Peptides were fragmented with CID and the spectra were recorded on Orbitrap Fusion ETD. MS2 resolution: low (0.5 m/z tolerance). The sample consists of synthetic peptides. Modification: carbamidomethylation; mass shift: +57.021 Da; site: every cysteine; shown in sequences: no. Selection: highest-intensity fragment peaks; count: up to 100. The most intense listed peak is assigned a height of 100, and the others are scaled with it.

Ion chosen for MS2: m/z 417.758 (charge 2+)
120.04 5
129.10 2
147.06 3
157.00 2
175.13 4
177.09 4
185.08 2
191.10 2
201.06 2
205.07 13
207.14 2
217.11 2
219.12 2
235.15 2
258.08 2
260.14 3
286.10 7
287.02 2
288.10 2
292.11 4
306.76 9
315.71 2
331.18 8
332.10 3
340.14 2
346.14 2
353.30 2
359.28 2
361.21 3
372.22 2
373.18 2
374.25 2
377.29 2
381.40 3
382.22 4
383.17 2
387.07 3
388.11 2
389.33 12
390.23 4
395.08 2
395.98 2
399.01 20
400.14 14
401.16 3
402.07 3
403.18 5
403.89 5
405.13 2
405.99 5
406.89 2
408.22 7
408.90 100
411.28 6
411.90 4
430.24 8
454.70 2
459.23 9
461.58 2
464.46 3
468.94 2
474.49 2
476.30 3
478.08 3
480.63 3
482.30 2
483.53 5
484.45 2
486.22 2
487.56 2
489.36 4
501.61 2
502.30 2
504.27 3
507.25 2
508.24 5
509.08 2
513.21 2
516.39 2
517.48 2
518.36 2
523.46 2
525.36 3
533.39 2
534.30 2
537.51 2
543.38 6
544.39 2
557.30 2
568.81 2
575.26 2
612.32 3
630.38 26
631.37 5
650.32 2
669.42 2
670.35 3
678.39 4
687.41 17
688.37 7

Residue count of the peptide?
Residues: 8.

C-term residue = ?
The residue is lysine (K).

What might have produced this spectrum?
FGSLVALK
Posterior probability: 0.99

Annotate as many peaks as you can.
{"147.06": "y1", "177.09": "a2", "205.07": "b2", "260.14": "y2", "292.11": "b3", "306.76": "y6-H2O 2+", "331.18": "y3", "408.90": "parent-H2O 2+", "430.24": "y4", "486.22": "b5-H2O", "504.27": "b5", "543.38": "y5", "544.39": "y5 13C", "630.38": "y6", "631.37": "y6 13C", "669.42": "y7-H2O", "687.41": "y7"}